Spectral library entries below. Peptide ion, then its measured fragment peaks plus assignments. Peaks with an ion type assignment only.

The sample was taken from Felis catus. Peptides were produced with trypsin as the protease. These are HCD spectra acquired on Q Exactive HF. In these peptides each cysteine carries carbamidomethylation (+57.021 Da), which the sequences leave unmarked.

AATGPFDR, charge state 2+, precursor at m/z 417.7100
70.066 = 0.441 <immonium P>,
74.061 = 0.192 <immonium T>,
115.087 = 0.461 <a2>,
120.081 = 0.145 <immonium F>,
143.082 = 0.242 <b2>,
158.093 = 0.125 <y1-NH3>,
175.119 = 1.000 <y1>,
267.637 = 0.391 <y4 2+>,
437.215 = 0.176 <y3>,
534.266 = 0.262 <y4>,
591.291 = 0.291 <y5>,
692.340 = 0.135 <y6>
How sure: 0.99